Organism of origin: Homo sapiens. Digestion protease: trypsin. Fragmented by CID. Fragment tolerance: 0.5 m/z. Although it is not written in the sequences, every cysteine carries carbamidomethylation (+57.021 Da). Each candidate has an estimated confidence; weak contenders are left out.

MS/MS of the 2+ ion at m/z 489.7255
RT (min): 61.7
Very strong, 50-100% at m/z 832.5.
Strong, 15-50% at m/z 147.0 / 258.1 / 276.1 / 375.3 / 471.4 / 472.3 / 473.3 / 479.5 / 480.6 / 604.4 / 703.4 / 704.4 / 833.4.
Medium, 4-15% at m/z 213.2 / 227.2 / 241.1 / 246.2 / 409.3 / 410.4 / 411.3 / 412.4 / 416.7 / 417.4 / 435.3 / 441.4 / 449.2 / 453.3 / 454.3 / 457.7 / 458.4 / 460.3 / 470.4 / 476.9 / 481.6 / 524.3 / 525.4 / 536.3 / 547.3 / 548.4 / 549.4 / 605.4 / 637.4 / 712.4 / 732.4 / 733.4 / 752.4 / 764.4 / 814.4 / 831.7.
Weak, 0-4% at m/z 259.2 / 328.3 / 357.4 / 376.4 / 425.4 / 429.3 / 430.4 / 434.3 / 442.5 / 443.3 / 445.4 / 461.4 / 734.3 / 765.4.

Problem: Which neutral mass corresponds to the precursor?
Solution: Multiplying (m/z − 1.00728) by 2 gives a neutral mass of 977.436 Da.

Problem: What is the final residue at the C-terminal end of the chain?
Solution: Q, glutamine.

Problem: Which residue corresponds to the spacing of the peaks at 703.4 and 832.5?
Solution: The gap is 129.1, which matches glutamate (E), residue mass 129.0.

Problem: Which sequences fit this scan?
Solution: IIDDM(+15.99)VEQ, 99%

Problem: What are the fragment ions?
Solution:
832.5 → b7
703.4 → b6
833.4 → b7 13C
604.4 → b5
258.1 → y2-H2O
276.1 → y2
704.4 → b6 13C
375.3 → y3
147.0 → y1
752.4 → y6
814.4 → b7-H2O
605.4 → b5 13C
227.2 → b2
376.4 → y3 13C
429.3 → a4

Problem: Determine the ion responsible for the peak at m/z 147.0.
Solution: Ion y1 is the peak at m/z 147.0: the last residue (Q), charge 1+.

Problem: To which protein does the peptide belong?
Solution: Mucin-7 (MUC7, Q8TAX7), residues 370 to 377.

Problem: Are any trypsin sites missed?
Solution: No missed sites.

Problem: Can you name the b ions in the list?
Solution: b2, b5, b6 and b7.